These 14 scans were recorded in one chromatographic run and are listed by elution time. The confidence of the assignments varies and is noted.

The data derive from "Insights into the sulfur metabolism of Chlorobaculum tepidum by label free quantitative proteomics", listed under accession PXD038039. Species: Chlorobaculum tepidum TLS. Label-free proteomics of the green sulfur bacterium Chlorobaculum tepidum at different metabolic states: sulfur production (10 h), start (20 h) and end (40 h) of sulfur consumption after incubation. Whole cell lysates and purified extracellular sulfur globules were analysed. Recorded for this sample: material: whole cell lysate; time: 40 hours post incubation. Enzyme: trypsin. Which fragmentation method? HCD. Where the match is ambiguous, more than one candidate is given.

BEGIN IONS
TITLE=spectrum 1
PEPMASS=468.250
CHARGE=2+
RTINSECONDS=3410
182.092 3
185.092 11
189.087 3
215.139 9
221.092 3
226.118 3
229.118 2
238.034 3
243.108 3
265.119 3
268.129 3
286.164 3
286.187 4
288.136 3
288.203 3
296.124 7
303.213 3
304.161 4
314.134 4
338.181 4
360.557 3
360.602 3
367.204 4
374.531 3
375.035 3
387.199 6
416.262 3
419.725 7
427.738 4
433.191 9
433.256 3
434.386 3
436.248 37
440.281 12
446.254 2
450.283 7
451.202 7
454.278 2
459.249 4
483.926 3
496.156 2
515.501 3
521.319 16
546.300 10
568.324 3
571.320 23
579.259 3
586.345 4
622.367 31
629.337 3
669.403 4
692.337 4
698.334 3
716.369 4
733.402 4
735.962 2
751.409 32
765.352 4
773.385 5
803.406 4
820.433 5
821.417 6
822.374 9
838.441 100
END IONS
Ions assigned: 303.213 (y2 +KR), 450.283 (y3 +F), 521.319 (y4 +A), 622.367 (y5 +T), 751.409 (y6 +E), 838.441 (y7 +S), 419.725 (y7^2), 185.092 (b2 +PS), 314.134 (b3 +E), 286.187 (y2-NH3), 433.256 (y3-NH3), 733.402 (y6-H2O), 367.204 (y6-H2O^2), 820.433 (y7-H2O), 821.417 (y7-NH3), 296.124 (b3-H2O), 459.249 (parent-H2O^2)
Top hit: PSETAFKR
ID confidence: 99%

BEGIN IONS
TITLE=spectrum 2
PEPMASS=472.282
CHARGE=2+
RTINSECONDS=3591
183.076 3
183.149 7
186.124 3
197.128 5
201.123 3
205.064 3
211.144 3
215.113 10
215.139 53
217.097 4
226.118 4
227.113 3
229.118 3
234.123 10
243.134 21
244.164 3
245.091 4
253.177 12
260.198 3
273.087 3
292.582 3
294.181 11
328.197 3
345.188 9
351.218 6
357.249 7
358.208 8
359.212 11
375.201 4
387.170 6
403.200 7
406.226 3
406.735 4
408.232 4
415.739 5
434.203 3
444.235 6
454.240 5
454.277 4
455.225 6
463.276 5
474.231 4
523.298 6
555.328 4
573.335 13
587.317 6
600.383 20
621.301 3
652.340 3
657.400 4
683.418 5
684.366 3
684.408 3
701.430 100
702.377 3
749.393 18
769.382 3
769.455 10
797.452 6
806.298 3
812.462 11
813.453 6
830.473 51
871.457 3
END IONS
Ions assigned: 260.198 (y2 +IK), 357.249 (y3 +P), 600.383 (y5 +SR), 701.430 (y6 +T), 351.218 (y6^2), 830.473 (y7 +E), 415.739 (y7^2), 243.134 (b2 +LE), 587.317 (b5 +TSR), 684.366 (b6 +P), 797.452 (b7 +I), 683.418 (y6-H2O), 684.408 (y6-NH3), 812.462 (y7-H2O), 813.453 (y7-NH3), 406.735 (y7-H2O^2), 215.139 (a2), 769.455 (a7), 463.276 (parent-H2O^2), 183.149 (PI-CO internal), 211.144 (PI internal), 345.188 (TSR internal), 454.277 (SRPI internal), 474.231 (ETSR internal)
Top hit: LETSRPIK
ID confidence: 99%

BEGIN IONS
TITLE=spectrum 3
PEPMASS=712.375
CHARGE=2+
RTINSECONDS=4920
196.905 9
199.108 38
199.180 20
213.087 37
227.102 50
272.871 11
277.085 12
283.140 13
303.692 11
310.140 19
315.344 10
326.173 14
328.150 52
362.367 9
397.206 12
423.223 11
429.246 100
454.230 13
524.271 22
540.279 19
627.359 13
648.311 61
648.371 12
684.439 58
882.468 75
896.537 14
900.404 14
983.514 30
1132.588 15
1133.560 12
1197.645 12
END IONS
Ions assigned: 429.246 (y4), 882.468 (y8), 983.514 (y9 +T), 1197.645 (y11 +TL), 227.102 (b2 +PE), 328.150 (b3 +T), 540.279 (y5-NH3), 310.140 (b3-H2O), 423.223 (b4-H2O), 524.271 (b5-H2O), 199.108 (a2), 213.087 (PD internal), 283.140 (PNA internal), 326.173 (PDI internal), 454.230 (PDIQ internal)
Top hit: PETLTPDIQPNAK
ID confidence: 90%

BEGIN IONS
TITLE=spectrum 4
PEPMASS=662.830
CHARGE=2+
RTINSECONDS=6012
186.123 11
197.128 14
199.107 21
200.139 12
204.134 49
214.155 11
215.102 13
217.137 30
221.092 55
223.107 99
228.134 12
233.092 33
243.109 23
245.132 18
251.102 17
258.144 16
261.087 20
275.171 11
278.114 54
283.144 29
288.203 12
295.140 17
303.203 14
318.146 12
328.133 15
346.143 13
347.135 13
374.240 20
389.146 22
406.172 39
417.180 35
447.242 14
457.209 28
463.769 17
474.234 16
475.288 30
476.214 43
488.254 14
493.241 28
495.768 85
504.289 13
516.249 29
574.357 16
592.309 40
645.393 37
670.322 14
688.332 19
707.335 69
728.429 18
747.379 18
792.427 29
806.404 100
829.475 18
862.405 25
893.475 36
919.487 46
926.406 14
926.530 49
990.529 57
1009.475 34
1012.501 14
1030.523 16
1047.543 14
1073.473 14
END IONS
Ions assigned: 275.171 (y2 +QK), 493.241 (y3 +W[Dioxidation]), 592.309 (y4 +V), 707.335 (y5 +D), 806.404 (y6 +V), 919.487 (y7 +I), 1047.543 (y8 +Q), 278.114 (b2 +YN), 406.172 (b3 +Q), 258.144 (y2-NH3), 476.214 (y3-NH3), 1030.523 (y8-NH3), 261.087 (b2-NH3), 389.146 (b3-NH3)
Top hit: YNQIVDVW[Dioxidation]QK
ID confidence: 90%

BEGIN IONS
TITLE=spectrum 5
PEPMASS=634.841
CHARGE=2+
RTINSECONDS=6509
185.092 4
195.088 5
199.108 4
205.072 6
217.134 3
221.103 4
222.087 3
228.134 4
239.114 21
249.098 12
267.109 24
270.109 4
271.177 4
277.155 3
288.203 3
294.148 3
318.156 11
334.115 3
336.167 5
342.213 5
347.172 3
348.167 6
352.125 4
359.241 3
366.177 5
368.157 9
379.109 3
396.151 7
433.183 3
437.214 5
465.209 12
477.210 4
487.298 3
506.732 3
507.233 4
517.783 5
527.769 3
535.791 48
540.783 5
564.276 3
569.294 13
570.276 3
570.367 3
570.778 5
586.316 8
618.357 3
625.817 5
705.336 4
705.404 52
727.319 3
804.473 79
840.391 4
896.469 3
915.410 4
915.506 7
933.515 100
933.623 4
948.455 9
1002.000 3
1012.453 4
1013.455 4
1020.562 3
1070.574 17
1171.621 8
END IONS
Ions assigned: 288.203 (y2 +LR), 359.241 (y3 +A), 487.298 (y4 +Q), 705.404 (y6 +AF), 804.473 (y7 +V), 933.515 (y8 +E), 1070.574 (y9 +H), 535.791 (y9^2), 1171.621 (y10 +T), 586.316 (y10^2), 199.108 (b2 +PT), 336.167 (b3 +H), 465.209 (b4 +E), 564.276 (b5 +V), 271.177 (y2-NH3), 342.213 (y3-NH3), 915.506 (y8-H2O), 437.214 (a4), 221.103 (TH-H2O internal), 239.114 (TH internal), 249.098 (HE-H2O internal), 267.109 (HE internal), 347.172 (AFQ internal), 348.167 (HEV-H2O internal), 366.177 (HEV internal), 368.157 (THE internal)
Top hit: PTHEVAFQALR
ID confidence: 98%

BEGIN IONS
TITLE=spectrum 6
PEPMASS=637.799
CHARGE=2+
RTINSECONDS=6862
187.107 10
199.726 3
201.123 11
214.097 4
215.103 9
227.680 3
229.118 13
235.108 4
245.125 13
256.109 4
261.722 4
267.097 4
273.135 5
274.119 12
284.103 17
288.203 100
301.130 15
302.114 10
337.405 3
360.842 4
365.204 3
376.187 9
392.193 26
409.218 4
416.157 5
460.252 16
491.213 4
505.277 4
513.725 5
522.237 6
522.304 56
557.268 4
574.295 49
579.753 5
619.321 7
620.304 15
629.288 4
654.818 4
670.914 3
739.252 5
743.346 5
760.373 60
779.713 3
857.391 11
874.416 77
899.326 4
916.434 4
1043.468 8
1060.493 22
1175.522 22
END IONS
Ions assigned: 288.203 (y2 +IR), 460.252 (y4 +GD), 574.295 (y5 +N), 760.373 (y6 +W), 874.416 (y7 +N), 1060.493 (y8 +W), 1175.522 (y9 +D), 215.103 (b2 +VD), 557.268 (y5-NH3), 743.346 (y6-NH3), 857.391 (y7-NH3), 1043.468 (y8-NH3), 522.237 (y8-NH3^2), 579.753 (y9-NH3^2), 187.107 (a2), 629.288 (parent-NH3^2), 201.123 (DI-CO internal), 229.118 (DI internal), 273.135 (WN-CO internal), 274.119 (DW-CO internal), 301.130 (WN internal), 302.114 (DW internal), 416.157 (DWN internal)
Top hit: VDWNWNGDIR
ID confidence: 99%

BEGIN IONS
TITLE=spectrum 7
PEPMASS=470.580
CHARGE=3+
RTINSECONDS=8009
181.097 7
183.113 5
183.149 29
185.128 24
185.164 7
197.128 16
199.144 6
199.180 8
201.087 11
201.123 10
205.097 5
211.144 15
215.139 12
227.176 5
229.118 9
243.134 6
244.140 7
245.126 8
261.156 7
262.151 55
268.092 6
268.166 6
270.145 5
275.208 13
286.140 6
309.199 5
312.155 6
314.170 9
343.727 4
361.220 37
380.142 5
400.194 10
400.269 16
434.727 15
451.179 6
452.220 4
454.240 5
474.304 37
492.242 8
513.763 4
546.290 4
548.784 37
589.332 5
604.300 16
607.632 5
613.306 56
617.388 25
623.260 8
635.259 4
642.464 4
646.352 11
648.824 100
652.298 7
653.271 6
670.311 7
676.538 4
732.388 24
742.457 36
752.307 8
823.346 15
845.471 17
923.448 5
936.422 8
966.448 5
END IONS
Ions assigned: 262.151 (y2 +SR), 361.220 (y3 +V), 474.304 (y4 +L), 589.332 (y5 +D), 646.352 (y6 +G), 492.242 (y9^2 +D[Cation:Na]SL), 548.784 (y10^2 +I), 613.306 (y11^2 +E), 648.824 (y12^2 +A), 185.128 (b2 +LA), 314.170 (b3 +E), 936.422 (b9), 244.140 (y2-H2O), 245.126 (y2-NH3), 966.448 (y9-NH3), 604.300 (y11-H2O^2), 183.113 (SL-H2O internal), 201.087 (AE internal), 201.123 (SL internal), 215.139 (EI-CO internal), 229.118 (DL internal), 243.134 (EI internal), 286.140 (LGD internal), 380.142 (EID[Cation:Na] internal), 451.179 (AEID[Cation:Na] internal)
Top hit: LAEIDSLGDLVSR with a sodium ion in place of a proton (+21.982 Da) (unlocalised)
ID confidence: 90%

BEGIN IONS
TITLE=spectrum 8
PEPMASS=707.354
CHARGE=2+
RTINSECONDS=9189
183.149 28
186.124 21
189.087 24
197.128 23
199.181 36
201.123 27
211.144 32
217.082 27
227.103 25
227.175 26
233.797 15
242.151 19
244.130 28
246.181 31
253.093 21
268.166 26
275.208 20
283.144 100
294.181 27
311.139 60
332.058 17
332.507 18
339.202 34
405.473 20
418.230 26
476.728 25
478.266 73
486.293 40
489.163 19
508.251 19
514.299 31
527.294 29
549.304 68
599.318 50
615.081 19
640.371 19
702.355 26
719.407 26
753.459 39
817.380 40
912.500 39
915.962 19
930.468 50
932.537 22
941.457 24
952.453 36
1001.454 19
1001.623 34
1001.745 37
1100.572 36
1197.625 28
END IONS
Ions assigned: 246.181 (y2 +VK), 418.230 (y4 +GD), 702.355 (y6 +FH), 817.380 (y7 +D), 930.468 (y8 +L), 1100.572 (y10 +GL), 1197.625 (y11 +P), 599.318 (y11^2), 217.082 (b2 +DT), 189.087 (a2), 268.166 (PGL internal)
Top hit: DTPGLLDFHGDVK
ID confidence: 99%

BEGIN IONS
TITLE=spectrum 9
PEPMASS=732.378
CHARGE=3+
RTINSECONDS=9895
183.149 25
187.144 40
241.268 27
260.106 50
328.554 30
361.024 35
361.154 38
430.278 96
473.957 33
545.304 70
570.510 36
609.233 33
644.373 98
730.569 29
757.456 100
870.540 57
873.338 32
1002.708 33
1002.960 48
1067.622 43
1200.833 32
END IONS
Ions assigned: 430.278 (y4), 545.304 (y5 +D), 644.373 (y6 +V), 757.456 (y7 +L), 870.540 (y8 +L), 260.106 (b2 +MQ), 361.154 (b3 +T), 1067.622 (y10-CH4SO)
Top hit: MQTIYADGIANM[Oxidation]LLVDGVVR
ID confidence: 90%

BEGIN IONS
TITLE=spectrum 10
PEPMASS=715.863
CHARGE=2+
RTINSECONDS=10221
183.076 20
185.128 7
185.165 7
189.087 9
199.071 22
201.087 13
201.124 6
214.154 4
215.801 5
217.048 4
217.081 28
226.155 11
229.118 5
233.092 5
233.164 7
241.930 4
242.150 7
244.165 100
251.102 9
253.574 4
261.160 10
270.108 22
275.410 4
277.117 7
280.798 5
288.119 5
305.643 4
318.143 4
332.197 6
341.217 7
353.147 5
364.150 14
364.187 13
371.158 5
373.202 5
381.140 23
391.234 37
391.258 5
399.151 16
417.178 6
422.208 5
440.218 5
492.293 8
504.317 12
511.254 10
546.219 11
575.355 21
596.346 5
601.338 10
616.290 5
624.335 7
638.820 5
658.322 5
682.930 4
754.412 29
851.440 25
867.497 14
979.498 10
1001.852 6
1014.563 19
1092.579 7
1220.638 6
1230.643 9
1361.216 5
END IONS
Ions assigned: none made
Top hit: no reliable match

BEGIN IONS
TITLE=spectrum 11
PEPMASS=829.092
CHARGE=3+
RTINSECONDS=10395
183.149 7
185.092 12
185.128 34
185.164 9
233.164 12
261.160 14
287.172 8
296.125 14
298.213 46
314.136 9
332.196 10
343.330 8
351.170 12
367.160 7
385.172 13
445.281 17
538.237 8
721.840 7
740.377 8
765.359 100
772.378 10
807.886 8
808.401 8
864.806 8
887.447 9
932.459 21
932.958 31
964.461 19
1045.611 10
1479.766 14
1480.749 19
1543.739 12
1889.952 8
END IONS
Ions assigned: 1543.739 (y13), 772.378 (y13^2), 807.886 (y14^2 +A), 964.461 (y17^2 +PSE), 185.128 (b2 +AL), 298.213 (b3 +L), 445.281 (b4 +F), 740.377 (y13-CH4SO^2), 932.459 (y17-CH4SO^2), 296.125 (PSE-H2O internal), 314.136 (PSE internal), 385.172 (PSEA internal), 932.958 (y17-CH4SO^2 isotope)
Top hit: ALLFIPSEAPM[Oxidation]ELLYNQGALEK plus a sodium ion in place of a proton (+21.982 Da), site not determined
ID confidence: 40%

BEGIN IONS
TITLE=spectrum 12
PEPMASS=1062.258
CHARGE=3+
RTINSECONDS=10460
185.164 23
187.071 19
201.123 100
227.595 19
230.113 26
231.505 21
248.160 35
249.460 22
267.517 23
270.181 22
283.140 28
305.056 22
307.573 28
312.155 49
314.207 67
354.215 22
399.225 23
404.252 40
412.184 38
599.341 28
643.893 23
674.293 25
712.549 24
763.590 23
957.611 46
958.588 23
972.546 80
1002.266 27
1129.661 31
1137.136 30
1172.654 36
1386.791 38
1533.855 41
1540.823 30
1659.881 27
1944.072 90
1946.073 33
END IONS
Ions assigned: 248.160 (y2 +TK), 404.252 (y4 +GV), 957.611 (y9), 1129.661 (y11 +GD), 1386.791 (y13 +KE), 1533.855 (y14 +F), 1944.072 (y18), 972.546 (y18^2), 201.123 (b2 +SL), 314.207 (b3 +I), 599.341 (b6 +VGE), 187.071 (GE internal), 230.113 (GAT internal), 270.181 (IVG internal), 312.155 (PVD internal), 399.225 (IVGE internal)
Top hit: SLIVGELEAGATVPVDVFKEGDKVNVLGVTK via the M+1 peak
ID confidence: 90%

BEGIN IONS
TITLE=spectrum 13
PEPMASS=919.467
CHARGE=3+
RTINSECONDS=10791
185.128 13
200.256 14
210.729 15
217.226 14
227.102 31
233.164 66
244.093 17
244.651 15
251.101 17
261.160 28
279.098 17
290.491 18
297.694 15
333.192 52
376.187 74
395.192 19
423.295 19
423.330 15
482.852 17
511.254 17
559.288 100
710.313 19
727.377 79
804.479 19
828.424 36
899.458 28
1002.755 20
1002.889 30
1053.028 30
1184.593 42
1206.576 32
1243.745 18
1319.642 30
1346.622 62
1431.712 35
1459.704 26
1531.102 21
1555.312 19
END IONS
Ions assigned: 333.192 (y2 +WK), 559.288 (y4 +PE), 727.377 (y6 +PA), 828.424 (y7 +T), 899.458 (y8 +A), 1184.593 (y11 +GEV), 1053.028 (y20^2), 261.160 (b2 +LF), 376.187 (b3 +D), 1346.622 (b12), 1459.704 (b13 +L), 233.164 (a2), 1431.712 (a13), 185.128 (LA internal), 227.102 (PE internal), 251.101 (DY-CO internal), 279.098 (DY internal), 395.192 (PAPE internal)
Top hit: LFDYINETGSLALIGEVATPAPEWK with a sodium ion in place of a proton (+21.982 Da); the site is not settled
ID confidence: 40%

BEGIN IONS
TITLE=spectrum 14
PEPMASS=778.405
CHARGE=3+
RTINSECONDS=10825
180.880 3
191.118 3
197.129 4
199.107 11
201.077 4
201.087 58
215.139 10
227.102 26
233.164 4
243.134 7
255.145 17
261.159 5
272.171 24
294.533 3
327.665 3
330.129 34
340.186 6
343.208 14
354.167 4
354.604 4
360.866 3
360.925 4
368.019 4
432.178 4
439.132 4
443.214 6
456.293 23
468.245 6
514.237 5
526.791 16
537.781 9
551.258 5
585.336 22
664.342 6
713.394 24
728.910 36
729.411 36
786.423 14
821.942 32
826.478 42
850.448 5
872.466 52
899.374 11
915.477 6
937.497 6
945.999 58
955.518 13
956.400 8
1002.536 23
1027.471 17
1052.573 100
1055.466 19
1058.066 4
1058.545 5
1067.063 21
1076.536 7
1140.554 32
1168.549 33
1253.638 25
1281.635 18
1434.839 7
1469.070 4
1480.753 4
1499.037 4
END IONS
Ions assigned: 272.171 (y2 +PR), 343.208 (y3 +A), 456.293 (y4 +L), 585.336 (y5 +E), 713.394 (y6 +Q), 826.478 (y7 +L), 955.518 (y8 +E), 1052.573 (y9 +P), 526.791 (y9^2), 1434.839 (y13), 786.423 (y14^2 +D[Cation:Na]), 821.942 (y15^2 +A), 872.466 (y16^2 +T), 945.999 (y17^2 +F), 1002.536 (y18^2 +L), 1067.063 (y19^2 +E), 201.087 (b2 +AE), 330.129 (b3 +E), 443.214 (b4 +L), 899.374 (b8), 956.400 (b9 +G), 1055.466 (b10 +V), 1168.549 (b11 +L), 1281.635 (b12 +L), 255.145 (y2-NH3), 1058.066 (y19-H2O^2), 1058.545 (y19-NH3^2), 1027.471 (a10), 1140.554 (a11), 1253.638 (a12), 199.107 (PE-CO internal), 215.139 (EL-CO internal), 227.102 (PE internal), 233.164 (LF-CO internal), 243.134 (EL internal), 261.159 (LF internal), 340.186 (LPE internal), 468.245 (PELQ internal)
Top hit: AEELFTADGVLLPELQELAPR, carrying a sodium ion in place of a proton (+21.982 Da) at an undetermined site
ID confidence: 90%